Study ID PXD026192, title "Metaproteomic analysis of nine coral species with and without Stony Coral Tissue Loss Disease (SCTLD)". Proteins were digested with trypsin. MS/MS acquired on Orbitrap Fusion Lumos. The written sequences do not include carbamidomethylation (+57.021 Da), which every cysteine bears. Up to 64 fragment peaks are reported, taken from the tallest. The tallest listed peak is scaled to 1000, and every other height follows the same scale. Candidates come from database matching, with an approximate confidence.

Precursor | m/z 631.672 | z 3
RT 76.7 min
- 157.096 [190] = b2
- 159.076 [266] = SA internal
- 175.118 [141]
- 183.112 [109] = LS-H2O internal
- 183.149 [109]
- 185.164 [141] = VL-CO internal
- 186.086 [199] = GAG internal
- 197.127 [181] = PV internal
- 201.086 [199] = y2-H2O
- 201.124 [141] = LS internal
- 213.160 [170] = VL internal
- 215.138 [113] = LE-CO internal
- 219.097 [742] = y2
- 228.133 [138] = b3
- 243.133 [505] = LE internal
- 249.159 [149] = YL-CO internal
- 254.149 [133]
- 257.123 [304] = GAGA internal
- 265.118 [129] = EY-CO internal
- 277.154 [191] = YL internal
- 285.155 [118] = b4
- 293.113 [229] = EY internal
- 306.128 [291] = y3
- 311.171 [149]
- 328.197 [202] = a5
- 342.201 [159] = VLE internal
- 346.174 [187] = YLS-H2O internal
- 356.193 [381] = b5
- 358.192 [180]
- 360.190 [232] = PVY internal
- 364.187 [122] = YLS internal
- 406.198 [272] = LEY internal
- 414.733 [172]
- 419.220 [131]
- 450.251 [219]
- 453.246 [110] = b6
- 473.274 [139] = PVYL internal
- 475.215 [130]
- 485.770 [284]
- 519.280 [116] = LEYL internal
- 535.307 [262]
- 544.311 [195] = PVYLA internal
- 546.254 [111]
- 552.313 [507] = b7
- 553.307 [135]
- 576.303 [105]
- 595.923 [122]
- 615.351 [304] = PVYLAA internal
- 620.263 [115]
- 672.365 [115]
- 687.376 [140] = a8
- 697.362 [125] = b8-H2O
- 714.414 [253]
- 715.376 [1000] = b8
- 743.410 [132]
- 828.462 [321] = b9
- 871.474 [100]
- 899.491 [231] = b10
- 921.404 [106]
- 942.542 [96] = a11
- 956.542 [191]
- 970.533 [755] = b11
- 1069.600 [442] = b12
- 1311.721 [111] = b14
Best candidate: VGAGAPVYLAAVLEYLSAE
Confidence in the match: 99%
Other possibilities: none found
Elemental formula: C88H137N19O27
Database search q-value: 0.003
Observed mass: 1891.994 Da